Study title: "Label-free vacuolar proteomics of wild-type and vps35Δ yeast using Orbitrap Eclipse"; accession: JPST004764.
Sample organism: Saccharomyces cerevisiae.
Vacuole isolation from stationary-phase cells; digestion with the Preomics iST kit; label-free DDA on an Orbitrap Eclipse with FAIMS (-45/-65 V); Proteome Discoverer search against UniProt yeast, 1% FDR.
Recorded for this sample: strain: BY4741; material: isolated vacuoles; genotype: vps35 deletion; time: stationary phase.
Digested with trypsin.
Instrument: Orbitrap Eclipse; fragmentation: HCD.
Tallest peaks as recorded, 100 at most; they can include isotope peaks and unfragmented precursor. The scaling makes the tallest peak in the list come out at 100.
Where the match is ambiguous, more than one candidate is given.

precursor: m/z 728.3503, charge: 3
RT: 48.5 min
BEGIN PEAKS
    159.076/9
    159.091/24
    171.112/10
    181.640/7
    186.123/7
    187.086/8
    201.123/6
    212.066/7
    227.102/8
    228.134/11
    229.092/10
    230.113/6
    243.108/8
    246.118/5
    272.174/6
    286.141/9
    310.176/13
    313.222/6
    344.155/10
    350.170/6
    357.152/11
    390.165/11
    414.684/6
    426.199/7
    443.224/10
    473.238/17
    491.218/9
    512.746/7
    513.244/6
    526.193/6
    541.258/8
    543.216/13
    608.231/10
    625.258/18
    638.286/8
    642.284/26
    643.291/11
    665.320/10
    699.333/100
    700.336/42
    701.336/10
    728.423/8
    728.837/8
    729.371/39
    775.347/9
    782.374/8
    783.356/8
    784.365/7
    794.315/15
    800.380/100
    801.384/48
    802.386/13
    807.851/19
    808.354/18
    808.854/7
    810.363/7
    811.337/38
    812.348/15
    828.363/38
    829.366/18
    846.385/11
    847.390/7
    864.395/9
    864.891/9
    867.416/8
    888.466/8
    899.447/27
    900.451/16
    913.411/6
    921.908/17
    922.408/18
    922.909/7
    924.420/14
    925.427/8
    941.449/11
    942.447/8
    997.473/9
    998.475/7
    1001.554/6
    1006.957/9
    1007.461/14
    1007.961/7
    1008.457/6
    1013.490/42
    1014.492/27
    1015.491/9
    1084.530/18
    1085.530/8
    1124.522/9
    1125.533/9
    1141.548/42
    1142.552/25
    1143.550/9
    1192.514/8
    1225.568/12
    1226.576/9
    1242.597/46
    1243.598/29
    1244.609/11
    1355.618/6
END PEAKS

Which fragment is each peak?
y2 +YK 310.176
y3 +Y 473.238
y5 +PE 699.333
y5^2+ 350.170
y6 +T 800.380
y7 +V 899.447
y8 +N 1013.490
y9 +A 1084.530
y10 +G 1141.548
y11 +T 1242.597
b2 +NN 229.092
b3 +Q 357.152
b5 +GE 543.216
b6 +V 642.284
b7 +W 828.363
b8 +I 941.449
y6-H2O 782.374
y6-NH3 783.356
y10-NH3 1124.522
y11-NH3 1225.568
b2-NH3 212.066
b5-NH3 526.193
b6-NH3 625.258
b7-NH3 811.337
b8-NH3 924.420
internal TG 159.076
internal VT 201.123
internal PE 227.102
internal TGA 230.113
internal NQ 243.108
internal GEV 286.141
internal TGAN 344.155
internal PEY 390.165
imm. W 159.091
b6 13C 643.291
y5 13C 700.336
y5 13C2 701.336
y6-NH3 13C 784.365
y6 13C 801.384
y6 13C2 802.386
b7-NH3 13C 812.348
b7 13C 829.366
y7 13C 900.451
b8-NH3 13C 925.427
b8 13C 942.447
y8 13C 1014.492
y8 13C2 1015.491
y9 13C 1085.530
y10-NH3 13C 1125.533
y10 13C 1142.552
y10 13C2 1143.550
y11-NH3 13C 1226.576
y11 13C 1243.598
y11 13C2 1244.609

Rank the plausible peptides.
NNQGEVWITGANVTPEYYK
Confidence: very high
Alternative assignments: none in contention
Another precursor seems to contribute: AVGIDLGTTYSC[+57.0215]VAHFSNDR (3+), giving b2 171.112, b3 228.134, y4 491.218, y5 638.286, y6 775.347, y7 846.385, y10 1192.514